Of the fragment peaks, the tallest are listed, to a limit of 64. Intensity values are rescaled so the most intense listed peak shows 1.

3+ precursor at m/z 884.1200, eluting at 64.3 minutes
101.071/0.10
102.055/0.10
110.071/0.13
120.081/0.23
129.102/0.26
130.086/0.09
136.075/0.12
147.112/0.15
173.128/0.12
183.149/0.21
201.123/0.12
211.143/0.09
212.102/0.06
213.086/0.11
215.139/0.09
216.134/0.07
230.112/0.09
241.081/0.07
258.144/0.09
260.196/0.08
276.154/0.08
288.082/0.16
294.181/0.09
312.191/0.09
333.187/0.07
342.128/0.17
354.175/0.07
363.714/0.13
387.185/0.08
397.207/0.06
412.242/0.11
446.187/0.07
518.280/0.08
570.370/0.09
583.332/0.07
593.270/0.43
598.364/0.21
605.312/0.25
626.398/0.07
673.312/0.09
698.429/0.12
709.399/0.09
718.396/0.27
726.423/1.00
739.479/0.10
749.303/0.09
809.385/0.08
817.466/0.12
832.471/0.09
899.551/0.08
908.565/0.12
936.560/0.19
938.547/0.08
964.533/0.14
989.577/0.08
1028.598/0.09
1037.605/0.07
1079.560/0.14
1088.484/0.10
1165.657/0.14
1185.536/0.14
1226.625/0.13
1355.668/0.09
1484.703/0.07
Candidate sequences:
1) QRLSIQPLTQEEFDFVLSLEEK selected as M+1 (confidence 80%)
2) QRLSIQPLTQ[Deamidated]EEFDFVLSLEEK (confidence 10%)
Protein: Thymocyte nuclear protein 1 (THYN1, Q9P016)
Protein's organism: Homo sapiens
Peak annotations (top candidate): 101.071: a1; 102.055: immonium E; 120.081: immonium F; 129.102: y1-H2O; 130.086: y1-NH3; 147.112: y1; 173.128: int(LS-CO); 183.149: int(PL-CO); 201.123: int(LS); 211.143: int(PL); 212.102: int(TQ-H2O); 215.139: int(LT); 230.112: int(TQ); 258.144: y2-H2O; 276.154: y2; 294.181: int(PLT-H2O); 312.191: int(PLT); 363.714: b6 2+; 387.185: y3-H2O; 412.242: b7 2+; 518.280: y4; 570.370: a5; 583.332: b10 2+; 598.364: b5; 605.312: y5; 698.429: a6; 709.399: b6-NH3; 718.396: y6; 726.423: b6; 817.466: y7; 908.565: a8; 936.560: b8; 964.533: y8; 1037.605: b9; 1079.560: y9; 1165.657: b10; 1226.625: y10; 1355.668: y11; 1484.703: y12

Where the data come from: Organism(s): Homo sapiens. Recorded for this sample: strain: HEK293; material: cells; extract: total proteome; method: SILAC labelling; fraction: 06. Enzyme: trypsin. These are HCD spectra.